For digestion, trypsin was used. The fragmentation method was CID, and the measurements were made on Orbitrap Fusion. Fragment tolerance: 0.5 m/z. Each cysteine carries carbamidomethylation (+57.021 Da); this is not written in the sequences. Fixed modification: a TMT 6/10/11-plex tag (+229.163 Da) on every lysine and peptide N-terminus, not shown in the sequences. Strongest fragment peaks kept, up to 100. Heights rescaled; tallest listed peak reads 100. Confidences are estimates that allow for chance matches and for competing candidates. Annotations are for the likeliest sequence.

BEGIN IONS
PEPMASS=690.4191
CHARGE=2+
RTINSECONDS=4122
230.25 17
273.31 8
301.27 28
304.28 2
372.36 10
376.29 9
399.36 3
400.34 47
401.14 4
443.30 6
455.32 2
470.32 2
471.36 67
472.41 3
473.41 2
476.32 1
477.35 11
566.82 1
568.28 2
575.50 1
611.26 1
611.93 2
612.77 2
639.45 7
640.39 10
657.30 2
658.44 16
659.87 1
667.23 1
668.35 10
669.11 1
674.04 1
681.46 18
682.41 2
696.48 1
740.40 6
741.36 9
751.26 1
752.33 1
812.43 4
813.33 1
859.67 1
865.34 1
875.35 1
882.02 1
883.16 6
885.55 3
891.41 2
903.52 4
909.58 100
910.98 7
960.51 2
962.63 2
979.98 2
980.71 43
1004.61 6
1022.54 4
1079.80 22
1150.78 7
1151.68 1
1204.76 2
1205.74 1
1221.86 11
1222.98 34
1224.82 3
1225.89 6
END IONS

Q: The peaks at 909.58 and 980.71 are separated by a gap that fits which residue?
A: For a gap of 71.13, the match is alanine (A), with residue mass 71.04.

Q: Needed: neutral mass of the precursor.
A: Using (m/z − 1.00728) × 2, the mass is 1378.824 Da.

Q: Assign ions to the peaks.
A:
- a1, 273.31
- b1, 301.27
- a2, 372.36
- y1, 376.29
- b2, 400.34
- b2 iso1, 401.14
- a3, 443.30
- b3, 471.36
- b3 iso1, 472.41
- y2, 477.35
- b4, 568.28
- b5, 639.45
- y3, 640.39
- p-H2O^2+, 681.46
- b6, 740.40
- y4, 741.36
- y5, 812.43
- y5 iso1, 813.33
- b7-H2O, 885.55
- b7, 903.52
- y6, 909.58
- y7, 980.71
- b8, 1004.61
- y8, 1079.80

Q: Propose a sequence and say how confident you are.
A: AVAPATYTK (confidence 99%)

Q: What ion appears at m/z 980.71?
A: Assignment for m/z 980.71: y7, i.e. the last 7 residues (APATYTK), charge 1+.